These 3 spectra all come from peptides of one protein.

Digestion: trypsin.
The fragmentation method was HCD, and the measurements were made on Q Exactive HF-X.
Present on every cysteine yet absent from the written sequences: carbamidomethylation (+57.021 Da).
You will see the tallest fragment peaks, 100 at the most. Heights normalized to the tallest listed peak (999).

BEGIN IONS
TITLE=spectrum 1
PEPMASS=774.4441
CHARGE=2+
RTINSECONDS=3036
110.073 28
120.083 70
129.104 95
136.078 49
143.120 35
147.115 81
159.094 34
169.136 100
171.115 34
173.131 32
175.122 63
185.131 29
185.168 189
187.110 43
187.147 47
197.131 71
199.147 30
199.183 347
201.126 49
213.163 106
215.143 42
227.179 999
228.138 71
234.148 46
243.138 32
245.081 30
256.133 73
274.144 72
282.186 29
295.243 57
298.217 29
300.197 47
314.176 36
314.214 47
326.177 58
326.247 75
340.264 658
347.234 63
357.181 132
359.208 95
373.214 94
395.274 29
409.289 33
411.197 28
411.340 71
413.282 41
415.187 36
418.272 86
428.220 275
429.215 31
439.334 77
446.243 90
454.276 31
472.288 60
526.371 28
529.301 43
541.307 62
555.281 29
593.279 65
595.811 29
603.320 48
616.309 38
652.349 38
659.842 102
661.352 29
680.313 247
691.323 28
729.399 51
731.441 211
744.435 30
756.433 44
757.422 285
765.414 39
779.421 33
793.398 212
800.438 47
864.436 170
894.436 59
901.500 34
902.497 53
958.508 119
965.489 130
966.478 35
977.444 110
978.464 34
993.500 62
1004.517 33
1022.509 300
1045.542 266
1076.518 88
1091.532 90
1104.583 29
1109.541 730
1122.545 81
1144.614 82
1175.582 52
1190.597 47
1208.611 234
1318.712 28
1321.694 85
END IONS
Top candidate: LLLVSGTALSM(ox)SPSR
Confidence: good
Annotated peaks: 173.13 int LS-28, 175.12 y1, 185.13 int AL, 185.17 int LV-28, 187.11 int VS, 199.18 a2, 201.13 int LS, 213.16 int LV, 227.18 b2, 282.19 int LVS-18, 300.20 int LVS, 326.25 int LLV, 340.26 b3, 359.21 y3, 373.21 int TALS, 411.34 a4, 413.28 int LLVS, 429.22 y4-17, 439.33 b4, 446.24 y4, 526.37 b5, 593.28 y5, 652.35 y13-18^2, 661.35 y13^2, 680.31 y6, 729.40 y7-64, 793.40 y7, 800.44 y8-64, 864.44 y8, 958.51 y10-64, 965.49 y9, 1022.51 y10, 1045.54 y11-64, 1091.53 y11-18, 1109.54 y11, 1144.61 y12-64, 1190.60 y12-18, 1208.61 y12, 1321.69 y13

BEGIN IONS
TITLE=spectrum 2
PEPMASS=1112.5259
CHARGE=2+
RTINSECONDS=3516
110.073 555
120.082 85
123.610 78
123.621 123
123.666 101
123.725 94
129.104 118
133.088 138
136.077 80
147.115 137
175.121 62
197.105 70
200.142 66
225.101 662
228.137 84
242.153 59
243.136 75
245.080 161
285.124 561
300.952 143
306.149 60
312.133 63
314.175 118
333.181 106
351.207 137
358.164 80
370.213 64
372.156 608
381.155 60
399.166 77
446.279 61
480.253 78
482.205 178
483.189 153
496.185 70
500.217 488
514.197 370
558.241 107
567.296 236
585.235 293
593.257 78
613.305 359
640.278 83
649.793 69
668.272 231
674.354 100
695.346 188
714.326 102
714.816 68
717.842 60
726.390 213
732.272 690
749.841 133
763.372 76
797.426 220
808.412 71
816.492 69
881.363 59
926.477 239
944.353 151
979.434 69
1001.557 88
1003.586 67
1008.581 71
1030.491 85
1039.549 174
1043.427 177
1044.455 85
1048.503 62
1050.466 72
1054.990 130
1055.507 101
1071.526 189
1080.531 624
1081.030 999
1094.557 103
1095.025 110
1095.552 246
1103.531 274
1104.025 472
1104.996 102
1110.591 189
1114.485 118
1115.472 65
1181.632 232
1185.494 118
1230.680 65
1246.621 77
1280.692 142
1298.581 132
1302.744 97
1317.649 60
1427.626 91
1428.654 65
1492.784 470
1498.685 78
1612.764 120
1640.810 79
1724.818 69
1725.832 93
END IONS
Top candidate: HSSSDAM(ox)PDVAAIEALIQSHE
Confidence: firm
Annotated peaks: 110.07 H immonium, 197.11 a2, 225.10 b2, 242.15 int IQ, 243.14 int IE, 285.12 y2, 312.13 b3, 314.18 int AIE, 372.16 y3, 381.16 b4-18, 399.17 b4, 482.21 y4-18, 483.19 y4-17, 496.19 b5-18, 500.22 y4, 514.20 b5, 585.24 b6, 593.26 b12^2, 613.31 y5, 649.79 b13^2, 668.27 b7-64, 714.33 b14^2, 726.39 y6, 732.27 b7, 749.84 b15^2, 797.43 y7, 926.48 y8, 944.35 b9, 1030.49 b20-17^2, 1039.55 y9, 1043.43 b10, 1050.47 b11-64, 1080.53 precursor-64^2, 1081.03 precursor-64^2 iso1, 1103.53 precursor-18^2, 1104.03 precursor-17^2, 1110.59 y10, 1181.63 y11, 1185.49 b12, 1280.69 y12, 1298.58 b13, 1427.63 b14, 1492.78 y14, 1498.69 b15, 1724.82 b17, 1725.83 b17 iso1

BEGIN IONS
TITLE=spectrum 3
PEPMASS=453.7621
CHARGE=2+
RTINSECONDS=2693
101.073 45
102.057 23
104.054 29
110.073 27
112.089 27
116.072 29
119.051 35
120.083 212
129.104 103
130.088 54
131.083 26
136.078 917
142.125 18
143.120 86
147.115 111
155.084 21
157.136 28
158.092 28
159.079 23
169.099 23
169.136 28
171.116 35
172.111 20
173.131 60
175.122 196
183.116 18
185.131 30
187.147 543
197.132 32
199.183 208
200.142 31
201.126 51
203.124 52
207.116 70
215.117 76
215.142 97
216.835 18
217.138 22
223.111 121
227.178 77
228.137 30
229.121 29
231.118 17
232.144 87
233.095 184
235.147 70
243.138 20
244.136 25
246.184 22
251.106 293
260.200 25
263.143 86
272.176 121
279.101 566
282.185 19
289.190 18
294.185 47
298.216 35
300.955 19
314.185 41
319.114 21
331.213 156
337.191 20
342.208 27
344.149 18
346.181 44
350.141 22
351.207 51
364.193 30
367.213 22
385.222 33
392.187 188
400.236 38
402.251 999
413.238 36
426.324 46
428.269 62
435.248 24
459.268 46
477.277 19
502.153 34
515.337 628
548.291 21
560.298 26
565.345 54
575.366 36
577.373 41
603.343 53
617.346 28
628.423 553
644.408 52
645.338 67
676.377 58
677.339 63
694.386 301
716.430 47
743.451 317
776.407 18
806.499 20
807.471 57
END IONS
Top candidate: YDLIAVGR
Confidence: firm
Annotated peaks: 112.09 R-17 immonium, 136.08 Y immonium, 143.12 int AV-28, 157.14 int IA-28, 158.09 y1-17, 171.12 int AV, 175.12 y1, 185.13 int IA, 199.18 int LI-28, 201.13 int DL-28, 215.12 y2-17, 227.18 int LI, 228.14 int AVG, 229.12 int DL, 232.14 y2, 251.11 a2, 279.10 b2, 298.22 int LIA, 314.19 y3-17, 331.21 y3, 342.21 int DLI, 364.19 a3, 385.22 y4-17, 392.19 b3, 402.25 y4, 515.34 y5, 628.42 y6, 743.45 y7

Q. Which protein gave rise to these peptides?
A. 5-dehydro-2-deoxygluconokinase (iolC, A0A1D2KH85, Brochothrix thermosphacta).

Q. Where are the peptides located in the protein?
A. YDLIAVGR (11-18), LLLVSGTALSMSPSR (140-154), HSSSDAMPDVAAIEALIQSHE (305-325).

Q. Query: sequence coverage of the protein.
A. 14% of the protein: 44 of 325 residues.